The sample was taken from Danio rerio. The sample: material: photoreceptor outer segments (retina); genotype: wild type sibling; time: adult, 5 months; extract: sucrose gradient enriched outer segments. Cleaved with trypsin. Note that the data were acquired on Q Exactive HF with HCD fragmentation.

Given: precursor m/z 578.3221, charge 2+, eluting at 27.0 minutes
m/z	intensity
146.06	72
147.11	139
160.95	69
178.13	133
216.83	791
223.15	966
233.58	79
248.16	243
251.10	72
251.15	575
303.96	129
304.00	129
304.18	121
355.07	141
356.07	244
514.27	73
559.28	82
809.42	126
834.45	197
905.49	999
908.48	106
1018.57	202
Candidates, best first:
* HIAEVSTAVTK, 99%
Chemical formula: C50H86N14O17
Monoisotopic mass: 1154.6295 Da
Cleavages seen: 6 of 10
Source protein: Syntaxin-binding protein 1 (stxbp1b, A2BGE0)
Taxon: Danio rerio
Residues whose order the peaks leave open: E4-A8
Ions assigned:
- y1+, 147.11
- a2+, 223.15
- y2+, 248.16
- b2+, 251.15
- b3-H2O+, 304.18
- b8+, 809.42
- y8+, 834.45
- y9+, 905.49
- b9+, 908.48
- y10+, 1018.57